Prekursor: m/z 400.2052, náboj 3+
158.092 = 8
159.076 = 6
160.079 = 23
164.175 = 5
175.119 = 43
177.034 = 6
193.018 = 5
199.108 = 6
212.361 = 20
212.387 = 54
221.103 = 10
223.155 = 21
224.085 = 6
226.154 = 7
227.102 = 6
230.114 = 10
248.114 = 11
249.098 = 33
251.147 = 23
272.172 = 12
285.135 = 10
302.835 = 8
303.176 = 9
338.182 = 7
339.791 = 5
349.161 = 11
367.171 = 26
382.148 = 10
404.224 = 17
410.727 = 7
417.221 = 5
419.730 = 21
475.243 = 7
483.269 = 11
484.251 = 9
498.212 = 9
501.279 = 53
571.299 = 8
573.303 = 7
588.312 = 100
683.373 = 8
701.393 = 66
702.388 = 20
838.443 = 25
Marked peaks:
y1 +R	175.119
y2 +Q	303.176
y3 +T	404.224
y4 +P	501.279
y4++	251.147
y5 +S	588.312
y6 +I	701.393
y7 +H	838.443
y7++	419.730
b4	498.212
y1-NH3	158.092
y4-H2O	483.269
y4-NH3	484.251
y6-H2O	683.373
y7-H2O++	410.727
y8-NH3++	475.243
PT internal	199.108
TQ internal	230.114
HIS internal	338.182
TQH-H2O internal	349.161
TQH internal	367.171
Proposed peptide: MTQHISPTQR
How sure: firm, 99%
Mods: none
Formula: C49H83N17O16S
Theoretical neutral mass: 1197.5924 Da
Explained intensity: 61%
Cleavages seen: 7 of 9
Precursor neutral mass: 1197.594 Da
Stretches of unproven order: M1-Q3

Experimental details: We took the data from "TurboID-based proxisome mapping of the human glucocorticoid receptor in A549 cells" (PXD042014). The origin of the sample is Homo sapiens. Sample details: strain: A549; material: cells; extract: streptavidin pull-down of biotinylated proteins. The protease used was trypsin. Acquisition details: instrument Q Exactive HF, fragmentation HCD.